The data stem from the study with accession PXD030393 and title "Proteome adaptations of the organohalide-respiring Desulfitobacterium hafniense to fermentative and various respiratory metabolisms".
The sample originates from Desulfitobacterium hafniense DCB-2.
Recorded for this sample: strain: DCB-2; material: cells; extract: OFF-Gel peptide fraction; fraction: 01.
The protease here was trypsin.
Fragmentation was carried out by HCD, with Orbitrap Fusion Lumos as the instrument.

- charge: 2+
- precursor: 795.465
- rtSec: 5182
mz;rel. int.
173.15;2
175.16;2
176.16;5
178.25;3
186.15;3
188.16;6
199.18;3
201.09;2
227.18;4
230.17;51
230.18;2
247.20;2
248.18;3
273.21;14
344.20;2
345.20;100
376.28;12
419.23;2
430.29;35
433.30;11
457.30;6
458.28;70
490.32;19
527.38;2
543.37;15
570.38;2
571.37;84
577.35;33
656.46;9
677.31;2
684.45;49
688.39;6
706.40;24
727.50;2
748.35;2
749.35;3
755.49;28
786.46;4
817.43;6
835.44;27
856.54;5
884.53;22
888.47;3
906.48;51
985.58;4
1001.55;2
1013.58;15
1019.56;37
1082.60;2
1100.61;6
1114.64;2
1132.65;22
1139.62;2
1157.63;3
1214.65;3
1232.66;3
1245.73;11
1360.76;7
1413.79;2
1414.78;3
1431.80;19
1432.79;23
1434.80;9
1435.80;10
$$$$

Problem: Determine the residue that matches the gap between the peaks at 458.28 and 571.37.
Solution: The interval measures 113.09 and matches leucine or isoleucine (L/I), residue mass 113.08.

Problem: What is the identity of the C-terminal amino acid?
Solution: That is lysine (K).

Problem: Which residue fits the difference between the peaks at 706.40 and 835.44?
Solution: Gap of 129.04 observed, consistent with residue mass 129.04 for glutamate (E).

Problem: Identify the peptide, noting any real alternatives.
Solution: (+229.16)-DILLAEESGGK(+229.16), 0.99

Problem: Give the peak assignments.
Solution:
| m/z | ion |
|---|---|
| 345.20 | b1 |
| 571.37 | b3 |
| 458.28 | b2 |
| 906.48 | y7 |
| 230.17 | tag ion |
| 684.45 | b4 |
| 1019.56 | y8 |
| 430.29 | a2 |
| 577.35 | y4 |
| 755.49 | b5 |
| 835.44 | y6 |
| 706.40 | y5 |
| 884.53 | b6 |
| 1132.65 | y9 |
| 490.32 | y3 |
| 1013.58 | b7 |
| 543.37 | a3 |
| 376.28 | y1 |
| 433.30 | y2 |
| 1245.73 | y10 |
| 656.46 | a4 |
| 1100.61 | b8 |
| 688.39 | y5-H2O |
| 817.43 | y6-H2O |
| 856.54 | a6 |
| 786.46 | prec-H2O++ |
| 227.18 | IL internal |
| 985.58 | a7 |
| 199.18 | IL-CO internal |
| 1214.65 | b10 |
| 1157.63 | b9 |
| 888.47 | y7-H2O |
| 727.50 | a5 |
| 1001.55 | y8-H2O |
| 1139.62 | b9-H2O |
| 1082.60 | b8-H2O |
| 201.09 | AE internal |
| 1114.64 | y9-H2O |

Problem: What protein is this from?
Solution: Dihydroorotase (pyrC, B8FT12), residues 225 to 235.

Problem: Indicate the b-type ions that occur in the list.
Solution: b1, b2, b3, b4, b5, b6, b7, b8, b9 and b10.